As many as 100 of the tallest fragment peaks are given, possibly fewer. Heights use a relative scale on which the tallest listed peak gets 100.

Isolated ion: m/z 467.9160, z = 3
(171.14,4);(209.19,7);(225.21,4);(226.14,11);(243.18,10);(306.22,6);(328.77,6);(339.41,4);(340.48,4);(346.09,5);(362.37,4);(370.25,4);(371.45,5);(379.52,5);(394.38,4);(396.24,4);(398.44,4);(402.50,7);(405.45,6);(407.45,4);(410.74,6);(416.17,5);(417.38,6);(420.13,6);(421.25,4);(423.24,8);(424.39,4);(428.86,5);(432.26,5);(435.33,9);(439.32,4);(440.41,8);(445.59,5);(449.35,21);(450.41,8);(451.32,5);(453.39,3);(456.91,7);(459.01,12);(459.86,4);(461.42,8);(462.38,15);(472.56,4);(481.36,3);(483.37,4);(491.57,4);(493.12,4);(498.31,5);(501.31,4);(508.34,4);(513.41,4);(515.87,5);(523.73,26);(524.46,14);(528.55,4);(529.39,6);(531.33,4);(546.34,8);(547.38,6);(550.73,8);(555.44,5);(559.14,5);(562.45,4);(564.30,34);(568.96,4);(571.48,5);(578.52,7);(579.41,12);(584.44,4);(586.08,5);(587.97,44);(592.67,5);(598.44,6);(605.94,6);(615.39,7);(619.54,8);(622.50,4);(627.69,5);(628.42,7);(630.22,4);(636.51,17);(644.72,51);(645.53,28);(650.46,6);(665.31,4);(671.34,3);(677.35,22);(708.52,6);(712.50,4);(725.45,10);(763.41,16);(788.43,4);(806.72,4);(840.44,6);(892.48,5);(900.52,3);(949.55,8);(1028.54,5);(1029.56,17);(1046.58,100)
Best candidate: INKPGSQLDSSQK
Posterior probability: 99%
Mods: none; Chemical formula: C58H100N18O22; Theoretical neutral mass: 1400.7260 Da; Explained intensity: 44%; Cleavages seen: 8 of 12; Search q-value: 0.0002; Residues whose order the peaks leave open: S6-Q7, S10-K13
Fragment annotation:
b4-H2O 435.33
y4 449.35
y4 isotope 450.41
b4 453.39
y10++ 523.73
y5-H2O 546.34
y5 564.30
b6-H2O or y11-NH3++ 579.41
y11++ 587.97
b12-H2O++ 619.54
y12++ 644.72
y6 677.35
b7 725.45
y8 892.48
y9 949.55
y10-NH3 1029.56
y10 1046.58

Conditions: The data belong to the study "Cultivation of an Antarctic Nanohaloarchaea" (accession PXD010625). The sample was digested using trypsin. The experiment used Orbitrap Fusion Lumos as its mass spectrometer. Low-resolution MS/MS; allow 0.5 m/z on fragment masses.